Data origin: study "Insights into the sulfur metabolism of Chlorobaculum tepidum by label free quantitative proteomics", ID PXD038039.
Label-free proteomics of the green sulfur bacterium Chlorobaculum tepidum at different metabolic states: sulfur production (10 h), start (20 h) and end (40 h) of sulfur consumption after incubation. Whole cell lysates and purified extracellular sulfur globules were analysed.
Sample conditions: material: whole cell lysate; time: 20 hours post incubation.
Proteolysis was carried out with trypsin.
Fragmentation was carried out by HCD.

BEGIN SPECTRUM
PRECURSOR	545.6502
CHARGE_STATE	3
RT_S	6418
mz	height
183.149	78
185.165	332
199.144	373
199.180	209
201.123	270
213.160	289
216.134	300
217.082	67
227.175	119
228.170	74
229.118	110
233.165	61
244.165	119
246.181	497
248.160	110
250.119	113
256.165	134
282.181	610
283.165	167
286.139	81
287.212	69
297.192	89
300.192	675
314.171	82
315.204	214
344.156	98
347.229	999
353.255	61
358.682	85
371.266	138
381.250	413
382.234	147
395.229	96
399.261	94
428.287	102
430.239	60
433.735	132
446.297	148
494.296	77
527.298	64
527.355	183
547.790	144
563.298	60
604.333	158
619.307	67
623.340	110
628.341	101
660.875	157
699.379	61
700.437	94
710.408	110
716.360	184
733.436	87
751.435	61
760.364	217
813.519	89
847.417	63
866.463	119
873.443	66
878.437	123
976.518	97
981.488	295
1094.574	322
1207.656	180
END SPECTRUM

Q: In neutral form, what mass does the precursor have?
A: 1633.929 Da, which is the difference m/z − 1.00728 multiplied by 3.

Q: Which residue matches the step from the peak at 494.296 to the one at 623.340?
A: The two peaks differ by 129.044; this matches glutamate (E), residue mass 129.043.

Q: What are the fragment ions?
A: y2+ 248.160 | y3+ 395.229 | y4+ 494.296 | y5+ 623.340 | y6+ 751.435 | y7+ 866.463 | y7++ 433.735 | y8+ 981.488 | y9+ 1094.574 | y9++ 547.790 | y10+ 1207.656 | y10++ 604.333 | y11++ 660.875 | y12++ 710.408 | b2+ 216.134 | b3+ 315.204 | b4+ 428.287 | b3-H2O+ 297.192

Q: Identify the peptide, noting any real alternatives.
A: SKVIILDDKEVFTK, secure, 99%

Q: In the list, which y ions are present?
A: y2, y3, y4, y5, y6, y7, y8, y9, y10, y11 and y12.

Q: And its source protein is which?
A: Sulfide dehydrogenase, flavoprotein subunit (fccB-1, Q8KDN1), residues 219 to 232.

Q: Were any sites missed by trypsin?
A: Missed after K2 and K9; count 2.